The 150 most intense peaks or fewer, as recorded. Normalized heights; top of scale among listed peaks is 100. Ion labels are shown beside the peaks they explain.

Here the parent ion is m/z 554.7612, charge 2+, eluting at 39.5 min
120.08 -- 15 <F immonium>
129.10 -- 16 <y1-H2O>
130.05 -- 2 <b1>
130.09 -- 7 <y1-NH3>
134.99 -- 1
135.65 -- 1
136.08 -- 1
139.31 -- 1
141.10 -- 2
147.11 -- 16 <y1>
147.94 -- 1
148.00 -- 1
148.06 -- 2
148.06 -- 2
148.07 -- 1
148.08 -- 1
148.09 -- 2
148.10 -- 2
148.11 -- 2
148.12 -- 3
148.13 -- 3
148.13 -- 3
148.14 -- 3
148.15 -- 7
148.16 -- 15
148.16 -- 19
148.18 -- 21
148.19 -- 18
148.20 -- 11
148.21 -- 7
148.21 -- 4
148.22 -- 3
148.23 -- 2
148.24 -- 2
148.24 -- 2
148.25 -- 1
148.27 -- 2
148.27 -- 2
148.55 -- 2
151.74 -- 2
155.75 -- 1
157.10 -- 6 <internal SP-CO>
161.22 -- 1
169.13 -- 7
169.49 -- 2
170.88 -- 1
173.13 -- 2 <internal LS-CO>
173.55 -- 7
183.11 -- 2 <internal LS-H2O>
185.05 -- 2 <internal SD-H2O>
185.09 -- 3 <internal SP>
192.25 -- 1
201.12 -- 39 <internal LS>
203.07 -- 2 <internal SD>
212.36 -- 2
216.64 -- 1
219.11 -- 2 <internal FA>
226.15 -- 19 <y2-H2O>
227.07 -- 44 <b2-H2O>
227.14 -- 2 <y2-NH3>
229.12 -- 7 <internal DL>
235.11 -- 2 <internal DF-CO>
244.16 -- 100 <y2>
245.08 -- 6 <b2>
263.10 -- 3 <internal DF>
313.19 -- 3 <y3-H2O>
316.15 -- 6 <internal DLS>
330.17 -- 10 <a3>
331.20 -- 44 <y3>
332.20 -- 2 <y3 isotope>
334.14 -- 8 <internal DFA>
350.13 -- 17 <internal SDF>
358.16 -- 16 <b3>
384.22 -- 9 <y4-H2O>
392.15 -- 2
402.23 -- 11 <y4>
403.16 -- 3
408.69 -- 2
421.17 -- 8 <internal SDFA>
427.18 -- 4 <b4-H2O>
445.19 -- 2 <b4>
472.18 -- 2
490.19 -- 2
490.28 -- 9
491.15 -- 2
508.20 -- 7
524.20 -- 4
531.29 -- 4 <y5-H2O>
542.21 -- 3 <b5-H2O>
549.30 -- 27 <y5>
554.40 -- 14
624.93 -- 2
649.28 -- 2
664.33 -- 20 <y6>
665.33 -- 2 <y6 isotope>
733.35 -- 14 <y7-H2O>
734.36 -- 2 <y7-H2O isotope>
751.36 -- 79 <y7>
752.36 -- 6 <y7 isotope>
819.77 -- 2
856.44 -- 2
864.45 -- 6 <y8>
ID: [Acetyl]-SDLSDFASPK
Estimated probability: 0.99
PTMs: acetylation on the N-terminus | Explained intensity: 72% | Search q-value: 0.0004 | Stretches of unproven order: none

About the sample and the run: The peptides result from digestion with trypsin. The spectra were recorded on Orbitrap Fusion.